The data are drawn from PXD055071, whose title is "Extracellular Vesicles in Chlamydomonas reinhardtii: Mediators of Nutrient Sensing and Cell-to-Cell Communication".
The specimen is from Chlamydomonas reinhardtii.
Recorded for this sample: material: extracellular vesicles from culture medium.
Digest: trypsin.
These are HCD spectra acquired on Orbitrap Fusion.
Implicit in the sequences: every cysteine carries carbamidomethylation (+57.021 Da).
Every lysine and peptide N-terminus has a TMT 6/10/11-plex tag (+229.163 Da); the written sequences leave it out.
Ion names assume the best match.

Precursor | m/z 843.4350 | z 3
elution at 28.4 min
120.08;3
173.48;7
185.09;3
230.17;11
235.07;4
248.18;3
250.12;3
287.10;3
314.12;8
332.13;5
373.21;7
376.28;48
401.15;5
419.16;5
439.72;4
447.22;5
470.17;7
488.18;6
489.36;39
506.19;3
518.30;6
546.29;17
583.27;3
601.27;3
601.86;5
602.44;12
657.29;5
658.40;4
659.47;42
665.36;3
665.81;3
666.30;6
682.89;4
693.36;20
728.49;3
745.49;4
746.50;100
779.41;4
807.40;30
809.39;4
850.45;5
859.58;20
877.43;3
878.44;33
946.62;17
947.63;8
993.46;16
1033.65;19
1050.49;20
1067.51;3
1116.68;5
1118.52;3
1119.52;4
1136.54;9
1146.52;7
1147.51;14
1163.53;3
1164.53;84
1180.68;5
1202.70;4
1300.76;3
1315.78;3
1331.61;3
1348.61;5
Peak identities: {"y1": 376.28, "y2": 489.36, "y3": 602.44, "y4": 659.47, "y5": 746.50, "y6": 859.58, "y7": 946.62, "y8": 1033.65, "y9": 1180.68, "y11^2+": 682.89, "b2": 447.22, "b3": 546.29, "b4": 693.36, "b5": 807.40, "b6": 878.44, "b7": 993.46, "b8": 1050.49, "b9": 1164.53, "b11": 1348.61, "y5-18": 728.49, "y9-64": 1116.68, "b9-18": 1146.52, "b9-17": 1147.51, "a3": 518.30, "a4": 665.36, "a5": 779.41, "a6": 850.45, "a9": 1136.54, "int(PS)": 185.09, "int(SM(ox))": 235.07, "int(N(deam)GN)": 287.10, "int(PSM(ox)-18)": 314.12, "int(PSM(ox))": 332.13, "int(PSM(ox)S)": 419.16, "int(PSM(ox)SS)": 506.19, "immonium F": 120.08, "tag ion": 230.17}
Interpretation: GCVFNAN(deam)GNPSM(ox)SSISGLIK
ID confidence: 0.99
PTMs: deamidation on N7 and oxidation on M12; Molecular formula: C102[13C]8H180N26[15N]2O35S2; Calculated monoisotopic mass: 2527.2816 Da; Bond coverage: 17 of 19; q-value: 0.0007; Taxon: Chlamydomonas reinhardtii